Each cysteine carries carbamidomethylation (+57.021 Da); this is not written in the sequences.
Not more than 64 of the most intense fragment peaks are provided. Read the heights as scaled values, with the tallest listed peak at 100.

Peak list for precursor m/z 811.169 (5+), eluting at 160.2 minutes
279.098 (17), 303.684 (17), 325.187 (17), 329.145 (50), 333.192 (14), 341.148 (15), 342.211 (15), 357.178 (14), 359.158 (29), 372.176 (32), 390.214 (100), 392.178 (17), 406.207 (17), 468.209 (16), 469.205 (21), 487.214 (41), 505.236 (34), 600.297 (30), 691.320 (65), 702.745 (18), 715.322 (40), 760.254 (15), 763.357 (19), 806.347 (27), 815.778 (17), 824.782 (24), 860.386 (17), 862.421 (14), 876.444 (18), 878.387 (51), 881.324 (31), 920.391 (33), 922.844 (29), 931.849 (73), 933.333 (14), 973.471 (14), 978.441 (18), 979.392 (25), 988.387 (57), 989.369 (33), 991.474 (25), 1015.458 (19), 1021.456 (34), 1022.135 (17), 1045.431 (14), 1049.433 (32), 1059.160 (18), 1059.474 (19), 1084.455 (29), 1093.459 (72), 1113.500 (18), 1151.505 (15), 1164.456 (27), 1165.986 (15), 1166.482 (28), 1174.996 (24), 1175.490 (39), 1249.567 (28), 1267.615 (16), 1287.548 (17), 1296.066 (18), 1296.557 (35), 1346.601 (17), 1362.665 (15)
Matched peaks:
333.192 → y(2) +WK
390.214 → y(3) +G
505.236 → y(4) +D
691.320 → y(5) +W
806.347 → y(6) +D
920.391 → y(7) +N
1049.433 → y(8) +E
1164.456 → y(9) +D
760.254 → y(12)++ +D(k)AM
824.782 → y(13)++ +E
881.324 → y(14)++ +I
931.849 → y(15)++ +T
988.387 → y(16)++ +I
1093.459 → y(18)++ +PI
1174.996 → y(19)++ +Y
1296.066 → y(21)++ +NK
1151.505 → y(28)+++
359.158 → b(4)
487.214 → b(5) +Q
600.297 → b(6) +I
715.322 → b(7) +D
878.387 → b(8) +Y
991.474 → b(9) +I
1249.567 → b(11) +EE
815.778 → y(13)-H2O++
922.844 → y(15)-H2O++
979.392 → y(16)-H2O++
1084.455 → y(18)-H2O++
1165.986 → y(19)-H2O++
1166.482 → y(19)-NH3++
1287.548 → y(21)-NH3++
341.148 → b(4)-H2O
469.205 → b(5)-H2O
860.386 → b(8)-H2O
973.471 → b(9)-H2O
279.098 → internal DY
329.145 → internal AEQ
342.211 → internal VNK
357.178 → internal QID
372.176 → internal IEE
392.178 → internal IDY
406.207 → internal NKY
1175.490 → y(19)++ 13C
1296.557 → y(21)++ 13C
Best candidate: SAAEQIDYIEELVNKYPIITIEDAMDENDWDGWK with a potassium ion in place of a proton (+37.956 Da); the site is not settled
Confidence: 90%
Source protein: Enolase (eno, Q8DTS9)
Residues: 268-301

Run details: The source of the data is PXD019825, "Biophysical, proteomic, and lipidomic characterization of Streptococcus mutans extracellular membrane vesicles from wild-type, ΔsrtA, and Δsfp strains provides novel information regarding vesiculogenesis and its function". The sample analysed here came from Streptococcus mutans serotype C. The sample: material: cytoplasmic membrane; medium: Terleckyj defined medium; genotype: wild type. Protein digestion was performed with trypsin. Spectra from Q Exactive HF.